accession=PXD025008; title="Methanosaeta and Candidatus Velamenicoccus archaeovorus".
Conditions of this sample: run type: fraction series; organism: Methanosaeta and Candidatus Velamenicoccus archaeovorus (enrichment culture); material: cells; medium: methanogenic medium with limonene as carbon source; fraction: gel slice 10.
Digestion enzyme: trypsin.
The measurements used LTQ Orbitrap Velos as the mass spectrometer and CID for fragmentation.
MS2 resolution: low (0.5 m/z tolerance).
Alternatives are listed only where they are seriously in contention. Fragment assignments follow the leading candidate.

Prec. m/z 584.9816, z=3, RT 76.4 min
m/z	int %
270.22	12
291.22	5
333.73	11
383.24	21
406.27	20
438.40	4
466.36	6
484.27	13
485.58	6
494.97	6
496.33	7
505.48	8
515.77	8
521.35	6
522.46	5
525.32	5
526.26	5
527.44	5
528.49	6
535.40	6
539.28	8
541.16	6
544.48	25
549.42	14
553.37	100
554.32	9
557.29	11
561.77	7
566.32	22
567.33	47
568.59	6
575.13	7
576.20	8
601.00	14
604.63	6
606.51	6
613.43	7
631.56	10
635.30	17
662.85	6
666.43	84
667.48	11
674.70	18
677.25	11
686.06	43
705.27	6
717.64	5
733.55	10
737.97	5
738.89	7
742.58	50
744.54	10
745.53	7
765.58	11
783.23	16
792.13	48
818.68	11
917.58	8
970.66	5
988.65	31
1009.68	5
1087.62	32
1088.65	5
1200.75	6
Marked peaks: 291.22 y3 +SGK, 406.27 y4 +D, 553.37 y5 +F, 666.43 y6 +L, 333.73 y6++, 765.58 y7 +V, 1009.68 y9 +DE, 505.48 y9++, 561.77 y10++ +L, 635.30 y11++ +F, 686.06 y12++ +T, 742.58 y13++ +I, 792.13 y14++ +V, 270.22 b3 +GLV, 484.27 b5 +IT, 631.56 b6 +F, 744.54 b7 +L, 988.65 b9 +DE, 494.97 b9++, 1087.62 b10 +V, 544.48 b10++, 1200.75 b11 +L, 601.00 b11++, 674.70 b12++ +F, 496.33 y9-H2O++, 733.55 y13-H2O++, 783.23 y14-H2O++, 466.36 b5-H2O, 613.43 b6-H2O, 970.66 b9-H2O, 383.24 b4 or y7++, 554.32 y5 13C, 667.48 y6 13C, 1088.65 b10 13C
Candidate: GLVITFLDEVLFDSGK
Match confidence: probable, 90%
Competing matches: n/a
Formula: C82H129N17O25 | Monoisotopic mass: 1751.9346 Da | Precursor mass error: -6.6 ppm | Backbone bonds with an ion: 11 of 15 | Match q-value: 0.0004 | Residues whose order the peaks leave open: G1-L2, D8-E9, S14-K16